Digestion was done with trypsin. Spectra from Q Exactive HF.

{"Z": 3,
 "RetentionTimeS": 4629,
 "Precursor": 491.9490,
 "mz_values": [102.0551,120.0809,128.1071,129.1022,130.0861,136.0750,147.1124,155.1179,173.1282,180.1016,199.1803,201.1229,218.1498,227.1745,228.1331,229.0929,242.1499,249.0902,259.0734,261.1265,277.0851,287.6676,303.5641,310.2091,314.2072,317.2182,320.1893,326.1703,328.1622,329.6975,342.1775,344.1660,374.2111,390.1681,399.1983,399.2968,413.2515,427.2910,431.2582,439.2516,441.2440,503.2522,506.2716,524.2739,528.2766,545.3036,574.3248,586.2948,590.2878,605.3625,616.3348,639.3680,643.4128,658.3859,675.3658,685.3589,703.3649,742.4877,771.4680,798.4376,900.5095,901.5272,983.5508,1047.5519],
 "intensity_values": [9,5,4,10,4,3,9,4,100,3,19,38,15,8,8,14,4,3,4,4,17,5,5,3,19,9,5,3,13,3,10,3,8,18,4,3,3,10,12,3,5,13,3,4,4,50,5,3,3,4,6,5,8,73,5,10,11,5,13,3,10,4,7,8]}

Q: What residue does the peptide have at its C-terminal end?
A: Lysine (K)

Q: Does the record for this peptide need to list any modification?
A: Yes. To report: oxidation on M5.

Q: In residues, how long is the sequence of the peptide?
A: The peptide has 13 residues.

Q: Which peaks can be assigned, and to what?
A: [(102.0551, "immonium E"), (129.1022, "y1-H2O"), (130.0861, "y1-NH3"), (147.1124, "y1"), (173.1282, "a2"), (199.1803, "internal LI-CO"), (201.1229, "b2"), (218.1498, "y2"), (227.1745, "internal LI"), (228.1331, "internal IN"), (229.0929, "internal NN"), (249.0902, "internal M[+15.9949]E-CO"), (259.0734, "internal M[+15.9949]E-H2O"), (261.1265, "internal IM[+15.9949]"), (277.0851, "internal M[+15.9949]E"), (314.2072, "b3"), (317.2182, "y3"), (328.1622, "internal NNV"), (329.6975, "y6++"), (342.1775, "internal INN"), (374.2111, "internal LIM[+15.9949]"), (390.1681, "internal IM[+15.9949]E"), (399.1983, "internal NNVA"), (399.2968, "a4"), (413.2515, "y4-H2O"), (427.2910, "b4"), (431.2582, "y4"), (441.2440, "internal INNV"), (503.2522, "internal LIM[+15.9949]E"), (524.2739, "y9++"), (528.2766, "y5-NH3"), (545.3036, "y5"), (574.3248, "b5"), (639.3680, "b6-CH4SO"), (658.3859, "y6"), (685.3589, "b6-H2O"), (703.3649, "b6"), (771.4680, "y7"), (798.4376, "b7-H2O"), (900.5095, "y8"), (983.5508, "y9-CH4SO"), (1047.5519, "y9")]

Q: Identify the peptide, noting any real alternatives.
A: TVLIM[+15.9949]ELINNVAK
Est. probability: 0.99

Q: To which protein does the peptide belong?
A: ATP synthase F(1) complex catalytic subunit beta, mitochondrial (ATP5F1B, P00829), residues 213 to 225; it is shared, with other genes numbering 1.